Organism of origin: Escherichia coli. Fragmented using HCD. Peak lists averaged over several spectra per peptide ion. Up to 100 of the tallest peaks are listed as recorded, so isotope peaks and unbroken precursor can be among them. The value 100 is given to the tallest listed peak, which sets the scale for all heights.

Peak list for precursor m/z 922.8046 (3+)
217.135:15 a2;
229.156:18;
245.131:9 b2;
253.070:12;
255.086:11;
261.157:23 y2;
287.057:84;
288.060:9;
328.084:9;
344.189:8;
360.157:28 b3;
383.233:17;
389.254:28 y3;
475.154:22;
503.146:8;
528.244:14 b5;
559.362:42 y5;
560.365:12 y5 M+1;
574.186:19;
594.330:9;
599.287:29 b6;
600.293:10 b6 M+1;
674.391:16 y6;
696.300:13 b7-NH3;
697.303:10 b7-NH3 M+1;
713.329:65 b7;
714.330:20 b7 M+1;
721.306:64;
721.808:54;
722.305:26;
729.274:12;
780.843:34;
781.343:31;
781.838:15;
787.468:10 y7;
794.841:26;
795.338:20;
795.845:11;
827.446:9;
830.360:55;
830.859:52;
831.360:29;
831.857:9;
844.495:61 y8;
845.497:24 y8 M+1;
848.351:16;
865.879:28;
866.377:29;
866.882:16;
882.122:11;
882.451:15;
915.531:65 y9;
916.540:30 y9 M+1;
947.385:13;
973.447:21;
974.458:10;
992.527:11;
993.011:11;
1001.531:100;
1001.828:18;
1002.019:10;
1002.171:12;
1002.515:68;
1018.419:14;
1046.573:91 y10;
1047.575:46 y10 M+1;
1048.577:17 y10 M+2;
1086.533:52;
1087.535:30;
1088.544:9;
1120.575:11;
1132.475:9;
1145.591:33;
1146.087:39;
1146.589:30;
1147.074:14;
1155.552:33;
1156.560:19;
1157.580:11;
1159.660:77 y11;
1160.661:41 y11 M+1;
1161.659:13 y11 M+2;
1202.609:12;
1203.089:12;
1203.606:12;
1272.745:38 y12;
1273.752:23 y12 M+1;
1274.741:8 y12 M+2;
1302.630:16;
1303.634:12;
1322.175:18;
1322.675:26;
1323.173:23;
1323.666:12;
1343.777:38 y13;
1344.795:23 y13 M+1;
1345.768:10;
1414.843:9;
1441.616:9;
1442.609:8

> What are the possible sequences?
FPDPAANP[Oxidation]YLCFAALLMAGLDGIKNK [0.99]

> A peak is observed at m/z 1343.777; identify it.
m/z 1343.777 corresponds to y13, i.e. the last 13 residues (ALLMAGLDGIKNK), charge 1+.

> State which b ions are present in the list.
b2, b3, b5, b6 and b7.

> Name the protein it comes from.
Glutamine synthetase (glnA, P0A9C5), residues 361 to 386.